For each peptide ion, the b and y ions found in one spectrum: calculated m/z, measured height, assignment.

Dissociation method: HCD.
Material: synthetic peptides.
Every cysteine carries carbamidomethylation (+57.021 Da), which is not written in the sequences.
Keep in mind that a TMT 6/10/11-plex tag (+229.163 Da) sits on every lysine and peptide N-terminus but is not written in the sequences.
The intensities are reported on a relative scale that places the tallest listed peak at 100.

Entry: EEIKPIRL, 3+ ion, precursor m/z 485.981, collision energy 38
855.60 / 1 <y5+>
601.34 / 6 <b3+>
584.87 / 28 <b6++>
549.37 / 13 <y7++>
528.33 / 6 <b5++>
498.34 / 9 <y4+>
488.26 / 23 <b2+>
484.84 / 10 <y6++>
479.80 / 100 <b4++>
428.30 / 11 <y5++>
359.21 / 8 <b1+>
288.20 / 2 <y2+>
132.10 / 2 <y1+>

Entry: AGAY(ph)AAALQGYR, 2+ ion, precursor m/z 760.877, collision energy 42
1220.55 / 9 <y11+>
1183.57 / 1 <b10+>
1163.52 / 3 <y10+>
1126.55 / 2 <b9+>
1092.49 / 3 <y9+>
998.49 / 8 <b8+>
885.41 / 37 <b7+>
849.46 / 11 <y8+>
814.37 / 40 <b6+>
778.42 / 11 <y7+>
743.33 / 35 <b5+>
707.38 / 12 <y6+>
672.30 / 23 <b4+>
636.35 / 14 <y5+>
523.26 / 19 <y4+>
429.27 / 41 <b3+>
395.20 / 36 <y3+>
358.23 / 45 <b2+>
338.18 / 18 <y2+>
301.21 / 67 <b1+>
175.12 / 100 <y1+>

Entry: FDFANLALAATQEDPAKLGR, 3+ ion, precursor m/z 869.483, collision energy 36
1736.87 / 5 <b14+>
1669.94 / 1 <y14+>
1598.91 / 2 <y13+>
1485.82 / 4 <y12+>
1414.79 / 4 <y11+>
1343.75 / 5 <y10+>
1263.69 / 3 <b10+>
1242.70 / 3 <y9+>
1216.66 / 2 <b19++>
1192.66 / 5 <b9+>
1121.62 / 7 <b8+>
1114.64 / 4 <y8+>
1058.09 / 3 <y18++>
1008.54 / 18 <b7+>
985.60 / 4 <y7+>
984.56 / 2 <y17++>
949.04 / 1 <y16++>
937.50 / 9 <b6+>
892.02 / 1 <y15++>
870.57 / 23 <y6+>
835.48 / 2 <y14++>
824.41 / 24 <b5+>
799.96 / 2 <y13++>
743.41 / 4 <y12++>
710.37 / 6 <b4+>
707.90 / 3 <y11++>
672.38 / 4 <y10++>
639.33 / 5 <b3+>
621.85 / 2 <y9++>
493.30 / 3 <y7++>
492.27 / 13 <b2+>
435.79 / 100 <y6++>
377.24 / 3 <b1+>
345.22 / 2 <y3+>
232.14 / 2 <y2+>
175.12 / 4 <y1+>

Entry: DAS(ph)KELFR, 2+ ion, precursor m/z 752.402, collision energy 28
1329.69 / 17 <b7+>
1159.61 / 21 <y7+>
1069.53 / 19 <b5+>
921.57 / 50 <y5+>
665.35 / 16 <b7++>
580.31 / 77 <y7++>
564.31 / 26 <y4+>
544.79 / 7 <y6++>
461.29 / 23 <y5++>
435.27 / 92 <y3+>
416.23 / 24 <b2+>
345.20 / 100 <b1+>
322.19 / 42 <y2+>
175.12 / 89 <y1+>